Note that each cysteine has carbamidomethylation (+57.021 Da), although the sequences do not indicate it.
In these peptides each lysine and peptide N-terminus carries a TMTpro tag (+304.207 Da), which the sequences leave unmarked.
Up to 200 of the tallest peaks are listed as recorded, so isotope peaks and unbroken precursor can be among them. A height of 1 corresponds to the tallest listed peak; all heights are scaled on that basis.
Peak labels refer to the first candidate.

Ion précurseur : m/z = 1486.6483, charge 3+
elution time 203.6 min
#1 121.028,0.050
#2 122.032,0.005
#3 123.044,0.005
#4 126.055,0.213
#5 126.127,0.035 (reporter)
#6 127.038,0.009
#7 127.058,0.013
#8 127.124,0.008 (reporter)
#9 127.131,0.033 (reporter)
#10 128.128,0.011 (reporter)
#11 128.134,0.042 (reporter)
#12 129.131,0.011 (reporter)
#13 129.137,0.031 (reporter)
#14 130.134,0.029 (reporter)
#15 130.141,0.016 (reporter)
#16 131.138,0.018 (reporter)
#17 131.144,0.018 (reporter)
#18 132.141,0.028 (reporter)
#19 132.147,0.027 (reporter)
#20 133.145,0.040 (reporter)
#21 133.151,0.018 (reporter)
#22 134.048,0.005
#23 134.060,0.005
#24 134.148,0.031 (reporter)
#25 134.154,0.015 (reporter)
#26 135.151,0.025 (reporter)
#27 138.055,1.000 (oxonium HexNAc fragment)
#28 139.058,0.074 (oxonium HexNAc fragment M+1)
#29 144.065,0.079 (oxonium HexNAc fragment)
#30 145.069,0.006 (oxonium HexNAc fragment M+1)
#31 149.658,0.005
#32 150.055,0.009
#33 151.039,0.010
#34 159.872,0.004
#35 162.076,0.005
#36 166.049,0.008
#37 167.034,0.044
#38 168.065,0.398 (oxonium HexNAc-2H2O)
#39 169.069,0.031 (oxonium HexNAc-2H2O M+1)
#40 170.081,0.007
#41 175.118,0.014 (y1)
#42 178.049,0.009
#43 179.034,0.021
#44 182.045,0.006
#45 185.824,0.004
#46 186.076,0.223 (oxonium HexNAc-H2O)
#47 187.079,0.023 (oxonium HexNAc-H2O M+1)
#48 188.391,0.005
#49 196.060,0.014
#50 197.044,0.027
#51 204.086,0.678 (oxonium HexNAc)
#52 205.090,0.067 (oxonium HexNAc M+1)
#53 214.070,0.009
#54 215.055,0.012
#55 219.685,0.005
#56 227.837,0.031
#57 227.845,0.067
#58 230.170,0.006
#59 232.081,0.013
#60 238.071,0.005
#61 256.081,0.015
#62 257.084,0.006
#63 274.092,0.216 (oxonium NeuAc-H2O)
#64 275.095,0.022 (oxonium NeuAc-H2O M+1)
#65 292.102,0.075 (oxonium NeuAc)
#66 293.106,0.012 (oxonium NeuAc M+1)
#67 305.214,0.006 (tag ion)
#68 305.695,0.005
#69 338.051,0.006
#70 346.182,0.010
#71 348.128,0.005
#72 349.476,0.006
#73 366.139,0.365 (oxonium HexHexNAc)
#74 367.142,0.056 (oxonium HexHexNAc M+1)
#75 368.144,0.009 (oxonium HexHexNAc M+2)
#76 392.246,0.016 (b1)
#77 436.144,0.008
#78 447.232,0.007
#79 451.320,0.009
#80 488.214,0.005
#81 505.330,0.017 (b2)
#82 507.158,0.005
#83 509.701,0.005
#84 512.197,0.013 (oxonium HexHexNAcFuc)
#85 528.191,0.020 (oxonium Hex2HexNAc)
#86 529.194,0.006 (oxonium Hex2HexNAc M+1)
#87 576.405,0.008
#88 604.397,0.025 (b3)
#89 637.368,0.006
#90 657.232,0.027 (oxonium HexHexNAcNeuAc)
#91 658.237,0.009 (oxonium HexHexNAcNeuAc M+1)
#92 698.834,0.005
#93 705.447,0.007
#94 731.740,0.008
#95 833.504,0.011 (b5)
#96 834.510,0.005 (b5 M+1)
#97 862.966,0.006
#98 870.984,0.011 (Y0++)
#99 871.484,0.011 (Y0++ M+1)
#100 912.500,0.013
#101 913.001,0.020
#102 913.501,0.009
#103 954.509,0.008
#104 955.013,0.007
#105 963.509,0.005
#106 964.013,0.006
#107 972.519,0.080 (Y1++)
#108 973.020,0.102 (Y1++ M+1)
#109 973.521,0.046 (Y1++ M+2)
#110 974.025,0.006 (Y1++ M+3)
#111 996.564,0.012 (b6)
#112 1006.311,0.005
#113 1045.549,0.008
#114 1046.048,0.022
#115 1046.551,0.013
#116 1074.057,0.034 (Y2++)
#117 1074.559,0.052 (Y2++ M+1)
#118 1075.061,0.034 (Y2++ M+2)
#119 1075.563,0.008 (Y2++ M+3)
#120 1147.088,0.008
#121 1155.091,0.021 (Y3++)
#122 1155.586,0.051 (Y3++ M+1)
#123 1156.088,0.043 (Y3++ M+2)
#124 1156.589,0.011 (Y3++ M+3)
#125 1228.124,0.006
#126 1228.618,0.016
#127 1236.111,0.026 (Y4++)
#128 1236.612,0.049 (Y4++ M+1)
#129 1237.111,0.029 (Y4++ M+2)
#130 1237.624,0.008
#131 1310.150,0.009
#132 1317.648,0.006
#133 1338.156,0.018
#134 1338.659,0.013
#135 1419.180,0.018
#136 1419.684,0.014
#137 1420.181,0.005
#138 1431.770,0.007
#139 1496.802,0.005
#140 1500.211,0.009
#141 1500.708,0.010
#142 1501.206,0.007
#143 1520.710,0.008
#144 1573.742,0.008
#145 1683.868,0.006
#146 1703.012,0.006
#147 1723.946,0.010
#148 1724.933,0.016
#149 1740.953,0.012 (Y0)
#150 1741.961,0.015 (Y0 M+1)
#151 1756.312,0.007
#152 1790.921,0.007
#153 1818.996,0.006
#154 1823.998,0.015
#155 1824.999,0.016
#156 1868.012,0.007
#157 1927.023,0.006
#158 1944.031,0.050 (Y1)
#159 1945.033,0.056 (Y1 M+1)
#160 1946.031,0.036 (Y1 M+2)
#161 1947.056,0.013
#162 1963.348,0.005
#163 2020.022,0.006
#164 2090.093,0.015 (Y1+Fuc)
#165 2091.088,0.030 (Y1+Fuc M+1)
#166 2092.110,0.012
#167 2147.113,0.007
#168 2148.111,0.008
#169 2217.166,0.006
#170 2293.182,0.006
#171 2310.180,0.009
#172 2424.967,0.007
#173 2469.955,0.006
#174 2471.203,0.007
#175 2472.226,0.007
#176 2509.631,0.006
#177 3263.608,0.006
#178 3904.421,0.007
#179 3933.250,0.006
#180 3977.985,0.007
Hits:
  SLVTQYLN(HexNAc5Hex6Fuc1NeuAc2)ATGNR with an M+1 precursor: 0.90
Molecular formula: C173[13C]7H295N27[15N]2O99
Calculated monoisotopic mass: 4455.9116 Da
Intensity explained: 79%
Bonds covered: 6 of 12
Protein: Amino acid transporter heavy chain SLC3A2 (SLC3A2, P08195)
Protein positions: 417-429
Species: Homo sapiens
Observed mass: 4456.923 Da (M+1 peak)
Residues the ladder does not order: T4-Q5, L7-N12

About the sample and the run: The sample analysed here came from Homo sapiens. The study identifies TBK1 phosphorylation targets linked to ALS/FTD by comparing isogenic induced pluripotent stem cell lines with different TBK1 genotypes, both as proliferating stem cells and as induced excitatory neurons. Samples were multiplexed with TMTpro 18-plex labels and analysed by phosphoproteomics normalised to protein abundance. Conditions of this sample: method: TMTpro 18-plex, Orbitrap HCD MS2. The digesting enzyme was trypsin. Spectra were acquired by HCD fragmentation.